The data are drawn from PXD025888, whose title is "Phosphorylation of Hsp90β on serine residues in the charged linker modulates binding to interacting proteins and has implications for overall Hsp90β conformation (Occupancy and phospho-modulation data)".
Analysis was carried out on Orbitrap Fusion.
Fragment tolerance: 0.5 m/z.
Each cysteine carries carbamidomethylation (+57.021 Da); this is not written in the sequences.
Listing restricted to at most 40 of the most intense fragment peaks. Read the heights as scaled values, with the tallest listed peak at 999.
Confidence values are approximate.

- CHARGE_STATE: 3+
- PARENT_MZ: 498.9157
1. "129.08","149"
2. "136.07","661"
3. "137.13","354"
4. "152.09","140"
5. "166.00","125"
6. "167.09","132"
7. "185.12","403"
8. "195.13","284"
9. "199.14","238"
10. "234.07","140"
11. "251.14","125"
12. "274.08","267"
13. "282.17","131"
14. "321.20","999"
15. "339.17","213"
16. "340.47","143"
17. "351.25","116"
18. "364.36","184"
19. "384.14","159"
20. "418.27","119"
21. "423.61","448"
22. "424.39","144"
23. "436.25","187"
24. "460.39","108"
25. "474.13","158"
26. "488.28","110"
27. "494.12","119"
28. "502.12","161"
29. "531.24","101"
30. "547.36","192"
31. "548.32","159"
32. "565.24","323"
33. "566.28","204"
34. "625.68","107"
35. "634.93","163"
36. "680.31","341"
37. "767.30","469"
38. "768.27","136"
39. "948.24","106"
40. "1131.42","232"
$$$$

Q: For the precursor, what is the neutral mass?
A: 1493.725 Da, found by subtracting 1.00728 from the m/z and multiplying the difference by 3.

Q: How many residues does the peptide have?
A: Peptide length = 13 residues.

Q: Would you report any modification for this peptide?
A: Affirmative: a heavy SILAC label on K12 and a heavy SILAC label on R13.

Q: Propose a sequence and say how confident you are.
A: IIHGSGYSDEDK(+8)R(+10) - near certain

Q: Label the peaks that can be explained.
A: [(136.07, "imm. Y"), (167.09, "y1-H2O"), (185.12, "y1"), (199.14, "a2"), (321.20, "y2"), (384.14, "y6++"), (423.61, "y11+++"), (436.25, "y3"), (494.12, "y8++"), (547.36, "y4-H2O or b6-H2O"), (565.24, "y4 or b6"), (634.93, "y11++"), (680.31, "y5"), (767.30, "y6"), (768.27, "y6 isotope"), (1131.42, "y10")]

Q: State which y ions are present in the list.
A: y1, y2, y3, y5, y6, y8, y10 and y11.

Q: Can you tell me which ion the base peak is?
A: The peak at m/z 321.20 is assigned to y2, which represents the last 2 residues (KR), charge 1+.